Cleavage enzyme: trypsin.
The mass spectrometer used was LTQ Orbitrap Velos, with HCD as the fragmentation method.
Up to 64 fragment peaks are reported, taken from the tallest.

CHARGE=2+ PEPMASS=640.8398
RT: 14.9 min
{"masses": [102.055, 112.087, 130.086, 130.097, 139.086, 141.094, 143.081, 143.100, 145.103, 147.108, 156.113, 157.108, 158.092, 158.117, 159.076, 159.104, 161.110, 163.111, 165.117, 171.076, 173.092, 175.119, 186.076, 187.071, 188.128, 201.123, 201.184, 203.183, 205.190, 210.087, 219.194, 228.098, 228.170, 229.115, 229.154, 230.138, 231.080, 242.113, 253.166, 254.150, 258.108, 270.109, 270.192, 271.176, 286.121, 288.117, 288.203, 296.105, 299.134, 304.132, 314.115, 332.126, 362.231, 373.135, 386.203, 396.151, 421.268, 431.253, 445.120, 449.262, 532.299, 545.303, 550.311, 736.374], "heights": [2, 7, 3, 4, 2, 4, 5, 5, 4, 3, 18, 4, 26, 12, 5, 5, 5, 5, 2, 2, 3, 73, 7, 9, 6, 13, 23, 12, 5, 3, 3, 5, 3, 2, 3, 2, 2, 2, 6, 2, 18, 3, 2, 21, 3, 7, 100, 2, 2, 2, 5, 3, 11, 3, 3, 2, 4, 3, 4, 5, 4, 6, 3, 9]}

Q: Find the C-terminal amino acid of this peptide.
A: It is arginine (R).

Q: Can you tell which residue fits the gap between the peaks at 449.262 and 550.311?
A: The residue matching the gap of 101.049 is threonine (T), residue mass 101.048.

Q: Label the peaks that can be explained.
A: [(175.119, "y1"), (288.203, "y2"), (545.303, "y5"), (362.231, "b1"), (449.262, "b2"), (550.311, "b3"), (736.374, "b5"), (157.108, "y1-H2O"), (158.092, "y1-NH3"), (270.192, "y2-H2O"), (271.176, "y2-NH3"), (386.203, "y3-NH3"), (431.253, "b2-H2O"), (532.299, "b3-H2O"), (421.268, "a2"), (143.081, "int AA"), (159.076, "int AD-CO"), (173.092, "int TA"), (187.071, "int AD"), (201.123, "int DL-CO"), (229.115, "int DL"), (258.108, "int ADA"), (270.109, "int TAD-H2O"), (288.117, "int TAD"), (373.135, "int DAAD"), (112.087, "imm R-NH3")]

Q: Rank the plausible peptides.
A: (itraq8)-GSTADAADLR, probability 99%

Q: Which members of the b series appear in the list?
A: b1, b2, b3 and b5.

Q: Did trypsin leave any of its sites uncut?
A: Zero missed sites.